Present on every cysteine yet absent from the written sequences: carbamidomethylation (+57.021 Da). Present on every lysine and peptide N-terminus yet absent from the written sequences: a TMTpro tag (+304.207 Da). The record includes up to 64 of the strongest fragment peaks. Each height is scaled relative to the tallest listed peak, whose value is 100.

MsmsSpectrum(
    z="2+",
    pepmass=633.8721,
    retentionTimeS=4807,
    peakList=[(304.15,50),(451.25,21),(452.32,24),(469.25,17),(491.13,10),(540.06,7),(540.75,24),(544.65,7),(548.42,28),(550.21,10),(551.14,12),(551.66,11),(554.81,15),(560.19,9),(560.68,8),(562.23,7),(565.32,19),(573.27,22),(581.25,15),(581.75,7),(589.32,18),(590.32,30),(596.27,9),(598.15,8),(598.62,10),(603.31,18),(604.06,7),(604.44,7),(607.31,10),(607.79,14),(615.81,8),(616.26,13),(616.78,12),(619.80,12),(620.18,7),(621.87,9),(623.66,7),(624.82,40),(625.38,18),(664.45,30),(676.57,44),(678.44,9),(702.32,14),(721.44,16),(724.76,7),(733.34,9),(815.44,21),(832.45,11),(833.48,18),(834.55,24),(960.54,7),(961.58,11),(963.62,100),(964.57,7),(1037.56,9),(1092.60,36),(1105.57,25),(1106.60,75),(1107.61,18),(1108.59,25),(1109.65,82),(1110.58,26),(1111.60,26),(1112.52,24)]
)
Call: FLVGIEER
Certainty: secure
Runners-up: none
Modified residues: only the fixed ones
Molecular formula: C52[13C]7H96N12[15N]2O16
Theoretical neutral mass: 1265.7304 Da
Share of listed intensity explained: 32%
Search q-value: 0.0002
Residues the ladder does not order: none
Peak annotations: 304.15: y2, 452.32: b1, 565.32: b2, 603.31: y5, 624.82: prec-18^2, 664.45: b3, 702.32: y6, 721.44: b4, 815.44: y7, 834.55: b5, 963.62: b6, 964.57: b6 iso1, 1092.60: b7

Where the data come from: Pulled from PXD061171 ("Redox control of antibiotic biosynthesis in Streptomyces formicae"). The sample derives from Streptomyces formicae. Conditions of this sample: material: whole-cell biomass; medium: SFM agar; time: 5 days growth. The protein sample was treated with trypsin for digestion. Spectra were acquired by CID fragmentation; the instrument was Orbitrap Eclipse. Fragment m/z values are accurate only to about 0.5.